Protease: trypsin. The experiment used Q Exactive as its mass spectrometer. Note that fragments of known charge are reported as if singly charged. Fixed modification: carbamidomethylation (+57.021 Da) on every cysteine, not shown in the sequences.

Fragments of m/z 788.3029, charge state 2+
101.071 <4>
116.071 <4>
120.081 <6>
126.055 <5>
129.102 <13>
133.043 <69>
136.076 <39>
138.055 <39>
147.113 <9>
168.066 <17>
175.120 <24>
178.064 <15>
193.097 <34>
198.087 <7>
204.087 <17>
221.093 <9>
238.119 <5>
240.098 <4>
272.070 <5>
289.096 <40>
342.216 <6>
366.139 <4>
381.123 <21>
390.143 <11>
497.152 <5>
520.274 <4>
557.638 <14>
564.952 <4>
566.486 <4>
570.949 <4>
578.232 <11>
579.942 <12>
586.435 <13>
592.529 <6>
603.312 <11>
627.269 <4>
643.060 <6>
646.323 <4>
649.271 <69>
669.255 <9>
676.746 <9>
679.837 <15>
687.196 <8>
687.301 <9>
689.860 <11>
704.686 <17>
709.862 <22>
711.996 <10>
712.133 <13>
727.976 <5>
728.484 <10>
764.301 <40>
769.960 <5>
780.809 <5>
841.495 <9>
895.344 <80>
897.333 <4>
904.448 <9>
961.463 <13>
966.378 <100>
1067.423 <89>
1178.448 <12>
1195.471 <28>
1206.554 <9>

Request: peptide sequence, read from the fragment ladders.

The precursor at m/z 788.3029, charge 2+, has a neutral mass of 1574.591 Da.

From the C-terminus, the y series, with water plus one proton (19.018) as its origin:
y1 175.120: +156.102 = R
y ion 578.232: +403.112 = residues not identified by this step
y ion 649.271: +71.039 = A
y ion 764.301: +115.030 = D
y ion 895.344: +131.043 = M
y ion 966.378: +71.034 = A
y ion 1067.423: +101.045 = T
y ion 1195.471: +128.048 = Q
Step from the last y ion to MH+: 380.13 = residues not identified by this step

The b ions, taken from the N-terminus, build up from a proton (1.007):
b2 221.093: +220.086 = a gap that may be G + Y (this step gives no order)
b3 381.123: +160.030 = C(+57.02)

Partial sequence: [220.086]CQTAMDA[403.112]R.

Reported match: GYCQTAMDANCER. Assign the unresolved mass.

GY accounts for the 220.086 gap (calc. 220.085).
NC(+57.02)E accounts for the 403.112 gap (calc. 403.116).
Whole peptide: calculated 1574.591 Da, measured 1574.591.

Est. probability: 99%
Assignments:
101.071: imm Q
133.043: imm C(cam)
136.076: imm Y
175.120: y1
193.097: a2
221.093: b2
289.096: internal CQ
381.123: b3
390.143: internal CQT
578.232: y4
649.271: y5
669.255: y11-H2O²⁺
764.301: y6
895.344: y7
966.378: y8
1067.423: y9
1178.448: y10-NH3
1195.471: y10